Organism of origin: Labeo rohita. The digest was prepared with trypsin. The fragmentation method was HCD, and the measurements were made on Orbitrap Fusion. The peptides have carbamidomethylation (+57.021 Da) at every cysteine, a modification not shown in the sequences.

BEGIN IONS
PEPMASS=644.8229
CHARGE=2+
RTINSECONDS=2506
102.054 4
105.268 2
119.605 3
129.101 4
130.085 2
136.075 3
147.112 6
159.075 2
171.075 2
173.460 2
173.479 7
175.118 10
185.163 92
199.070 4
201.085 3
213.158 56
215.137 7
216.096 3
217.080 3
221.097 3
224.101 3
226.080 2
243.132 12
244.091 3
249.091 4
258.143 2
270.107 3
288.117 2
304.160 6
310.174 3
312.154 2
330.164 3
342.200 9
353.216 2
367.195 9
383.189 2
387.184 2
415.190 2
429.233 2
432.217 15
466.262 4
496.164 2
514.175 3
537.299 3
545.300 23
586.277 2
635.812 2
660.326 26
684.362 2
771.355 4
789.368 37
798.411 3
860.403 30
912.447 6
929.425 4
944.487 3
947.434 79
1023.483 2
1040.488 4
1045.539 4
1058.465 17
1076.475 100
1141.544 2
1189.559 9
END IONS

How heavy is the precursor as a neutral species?
1287.631 Da, found by subtracting 1.00728 from the m/z and multiplying the difference by 2.

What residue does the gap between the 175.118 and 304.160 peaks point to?
A residue mass of 129.043, that of glutamate (E), matches the observed gap of 129.042.

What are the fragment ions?
102.054 = Imm-E, 159.075 = internal-SA, 175.118 = y_1, 185.163 = a_2, 199.070 = internal-ES-18, 201.085 = internal-AE, 213.158 = b_2, 215.137 = internal-LE-28, 217.080 = internal-ES, 243.132 = internal-LE, 270.107 = internal-ESA-18, 288.117 = internal-ESA, 304.160 = y_2, 312.154 = internal-LES-18, 330.164 = internal-LES, 342.200 = b_3, 415.190 = y_3-17, 429.233 = b_4, 432.217 = y_3, 545.300 = y_4, 586.277 = y_10-18^2, 635.812 = precursor-18^2, 660.326 = y_5, 771.355 = y_6-18, 789.368 = y_6, 860.403 = y_7, 929.425 = y_8-18, 947.434 = y_8, 1058.465 = y_9-18, 1076.475 = y_9, 1189.559 = y_10

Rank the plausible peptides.
* VLESAEDIQER | very high, 99%

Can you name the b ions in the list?
b2, b3 and b4.

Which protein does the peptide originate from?
Spectrin alpha chain, non-erythrocytic 1 (ROHU_029382, A0A498LWN5), residues 8 to 18 (shared; other genes: 1).

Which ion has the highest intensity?
Peak at m/z 1076.475, assigned y_9: the last 9 residues (ESAEDIQER), charge 1+.

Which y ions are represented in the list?
y1, y2, y3, y4, y5, y6, y7, y8, y9 and y10.